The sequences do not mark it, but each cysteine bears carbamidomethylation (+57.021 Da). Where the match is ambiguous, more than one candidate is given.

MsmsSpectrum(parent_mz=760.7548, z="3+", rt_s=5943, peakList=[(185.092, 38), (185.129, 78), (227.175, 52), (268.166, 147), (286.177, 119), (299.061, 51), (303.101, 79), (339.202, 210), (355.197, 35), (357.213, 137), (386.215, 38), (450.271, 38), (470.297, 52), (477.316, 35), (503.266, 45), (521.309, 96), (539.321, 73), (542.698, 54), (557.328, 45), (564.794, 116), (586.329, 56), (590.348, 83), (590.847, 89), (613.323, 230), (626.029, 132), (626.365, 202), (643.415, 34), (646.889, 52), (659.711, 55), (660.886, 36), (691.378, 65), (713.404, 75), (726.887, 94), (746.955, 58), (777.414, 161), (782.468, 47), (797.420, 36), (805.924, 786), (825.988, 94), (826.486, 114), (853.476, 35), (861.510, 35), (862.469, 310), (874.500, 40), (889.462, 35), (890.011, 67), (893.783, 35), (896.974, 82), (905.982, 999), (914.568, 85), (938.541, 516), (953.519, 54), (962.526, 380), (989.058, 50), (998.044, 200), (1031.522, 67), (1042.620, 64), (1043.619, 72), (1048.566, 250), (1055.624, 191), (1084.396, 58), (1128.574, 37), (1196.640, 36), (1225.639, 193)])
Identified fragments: 185.092 is internal PS, 185.129 is b2, 268.166 is b3-H2O, 286.177 is b3, 339.202 is b4-H2O, 357.213 is b4, 386.215 is internal GTAR, 470.297 is b5, 539.321 is b6-H2O, 557.328 is b6, 564.794 is y12(2+), 613.323 is y13(2+), 691.378 is y14(2+), 726.887 is y15(2+), 777.414 is y16(2+), 797.420 is y17-NH3(2+), 805.924 is y17(2+), 862.469 is y18(2+), 896.974 is y19-H2O(2+), 905.982 is y19(2+), 953.519 is y20-H2O(2+), 962.526 is y20(2+), 998.044 is y21(2+), 1031.522 is y11, 1048.566 is y22(2+), 1055.624 is b11, 1128.574 is y12, 1225.639 is y13
What it could be:
#1 ALTAISLGTARPPPSMSAAGLAAR, very high
Modifications: none | Molecular formula: C98H170N30O30S | Monoisotopic mass: 2279.2420 Da | Mass error: +0.3 ppm | Share of listed intensity explained: 65% | Residues the ladder does not order: A1-L2, P14-R24

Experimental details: The sample was prepared from Homo sapiens. Sample details: run type: fraction series; material: cell lysate tryptic digest; method: 2D SCX-RP UHPLC-MS/MS, long gradients; fraction: SCX 500 mM salt step. The experiment used HCD for fragmentation.